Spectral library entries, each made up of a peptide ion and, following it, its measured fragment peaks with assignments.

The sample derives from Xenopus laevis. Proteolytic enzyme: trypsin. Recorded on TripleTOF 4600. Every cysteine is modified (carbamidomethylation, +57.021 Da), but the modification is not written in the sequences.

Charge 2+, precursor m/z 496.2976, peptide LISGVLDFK
216.140	2	?
227.176	7	b2
235.109	2	?
244.136	6	?
259.126	1	?
276.177	2	?
294.183	15	y2
314.211	1	b3
329.198	1	?
357.205	3	?
359.149	2	?
373.159	2	?
392.199	1	?
407.156	2	?
409.211	8	y3
425.286	1	?
472.246	6	?
504.283	1	y4-H2O
506.224	1	?
522.299	10	y4
567.310	1	?
591.322	1	?
619.339	3	?
621.365	1	y5
678.394	7	y6
748.392	1	y7-NH3
765.424	100	y7
878.510	10	y8
878.531	1	?
973.576	3	?
1493.791	2	?
Assignment confidence: 0.99

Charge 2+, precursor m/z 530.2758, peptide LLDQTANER
227.176	8	b2
244.090	5	?
327.116	3	?
342.187	4	?
357.175	3	int LDQ
359.201	2	?
384.186	2	?
399.182	3	?
401.175	2	y3-NH3
447.208	2	?
472.214	2	y4-NH3
482.161	2	?
489.245	9	y4
490.221	2	?
512.217	2	?
590.288	23	y5
630.336	1	?
683.306	3	?
701.325	9	y6-NH3
702.319	2	?
718.349	19	y6
754.364	2	?
789.362	2	?
816.338	4	?
816.349	5	y7-NH3
826.415	2	?
833.378	100	y7
912.422	2	?
946.459	2	y8
946.468	10	?
956.430	3	?
956.460	3	?
1041.512	6	?
1059.562	17	?
1258.610	2	?
Assignment confidence: 0.99

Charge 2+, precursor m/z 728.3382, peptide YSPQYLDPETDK
216.118	13	?
217.056	12	?
226.122	51	?
227.113	18	?
245.105	12	?
284.100	13	?
301.191	18	?
363.187	12	y3
391.175	12	?
428.226	18	?
531.276	18	?
545.762	22	y9-H2O(2+)
589.291	100	y5
591.263	19	?
600.232	18	?
617.287	12	?
618.266	18	?
621.246	12	?
643.247	12	?
668.305	12	?
684.256	12	?
700.311	18	?
704.321	35	y6
817.397	12	y7
834.363	12	?
836.343	12	?
837.393	9	?
881.399	13	?
885.329	12	?
887.375	13	?
901.414	12	?
939.432	12	?
979.496	12	?
980.461	58	y8
1050.562	47	?
1091.522	18	?
1108.522	29	y9
1156.683	12	?
1171.568	18	?
1189.551	19	?
1205.568	29	y10
1205.596	80	?
1213.507	12	?
Assignment confidence: 0.99

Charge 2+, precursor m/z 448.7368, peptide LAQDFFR
201.115	8	?
313.185	9	b3
322.182	28	y2
347.681	14	?
391.177	7	?
435.271	22	?
469.249	12	y3
501.322	8	?
501.334	7	?
503.203	8	?
519.281	8	?
548.362	12	?
584.284	38	y4
599.309	8	?
634.307	8	?
635.298	7	?
694.363	7	?
695.315	16	y5-NH3
711.369	7	?
712.343	100	y5
712.349	13	?
729.437	17	?
748.445	5	?
783.379	76	y6
797.383	25	?
815.417	4	?
844.465	5	?
896.458	31	parent
899.480	4	?
915.499	25	?
1044.540	35	?
1143.616	54	?
1230.658	73	?
Assignment confidence: 0.99

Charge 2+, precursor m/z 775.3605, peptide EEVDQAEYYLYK
214.118	21	?
228.139	25	?
231.097	42	a2
241.081	24	b2-H2O
259.093	67	b2
292.168	23	y2-H2O
294.158	37	?
310.169	43	?
311.154	21	?
315.129	21	int DQA
327.173	33	?
328.161	22	?
329.160	21	?
340.148	20	b3-H2O
356.197	23	?
364.182	27	?
367.185	20	?
423.262	34	y3
427.175	18	?
434.233	16	?
437.195	19	?
441.242	18	?
447.186	16	?
456.181	25	int EYY
482.249	32	?
563.283	16	?
579.268	25	?
586.336	66	?
607.240	22	?
612.285	14	?
636.253	13	?
638.280	26	?
654.294	33	?
660.294	18	?
665.310	14	?
693.347	18	?
749.383	49	y5
751.353	14	?
764.352	37	?
778.363	14	?
823.438	14	?
856.419	50	?
860.440	100	?
878.441	77	y6
917.469	18	?
926.476	18	?
949.479	67	y7
998.504	13	?
1009.564	19	?
1017.510	19	?
1021.519	18	?
1054.533	20	?
1060.498	16	y8-NH3
1077.529	18	y8
1127.407	18	?
1134.544	14	?
1154.568	18	?
1175.549	22	y9-NH3
1192.549	43	y9
1291.644	55	y10
1549.752	15	?
1610.800	46	?
1880.945	33	?
2009.955	25	?
Assignment confidence: 0.99